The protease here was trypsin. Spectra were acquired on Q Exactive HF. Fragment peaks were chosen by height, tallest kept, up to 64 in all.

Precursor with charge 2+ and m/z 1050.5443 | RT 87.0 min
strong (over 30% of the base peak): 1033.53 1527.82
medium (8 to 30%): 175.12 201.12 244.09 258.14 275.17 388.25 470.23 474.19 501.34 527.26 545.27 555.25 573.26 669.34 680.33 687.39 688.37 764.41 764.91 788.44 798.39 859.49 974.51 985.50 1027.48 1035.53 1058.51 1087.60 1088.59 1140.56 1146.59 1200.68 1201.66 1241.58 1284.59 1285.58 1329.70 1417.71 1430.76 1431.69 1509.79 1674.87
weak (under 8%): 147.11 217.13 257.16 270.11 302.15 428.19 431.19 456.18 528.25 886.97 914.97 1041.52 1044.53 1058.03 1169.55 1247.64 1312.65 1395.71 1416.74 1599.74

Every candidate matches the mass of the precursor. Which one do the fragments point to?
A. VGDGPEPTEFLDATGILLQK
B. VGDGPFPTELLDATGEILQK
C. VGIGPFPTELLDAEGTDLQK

Selected: B, VGDGPFPTELLDATGEILQK. Matching b and y ions: 6 for A, 19 for B and 4 for C.

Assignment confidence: very strong, 99%
Peaks accounted for: 147.11 [y1+] | 275.17 [y2+] | 388.25 [y3+] | 501.34 [y4+] | 687.39 [y6+] | 788.44 [y7+] | 859.49 [y8+] | 974.51 [y9+] | 1087.60 [y10+] | 1200.68 [y11+] | 1329.70 [y12+] | 1430.76 [y13+] | 1527.82 [y14+] | 764.41 [y14++] | 1674.87 [y15+] | 914.97 [y17++] | 573.26 [b6+] | 1241.58 [b12+] | 1312.65 [b13+] | 1599.74 [b16+] | 257.16 [y2-H2O+] | 258.14 [y2-NH3+] | 1509.79 [y14-H2O+] | 555.25 [b6-H2O+] | 545.27 [a6+] | 1041.52 [precursor-H2O++] | 270.11 [internal DGP] | 302.15 [internal GPF] | 669.34 [internal PTELLD] | 764.91 [y14++ M+1]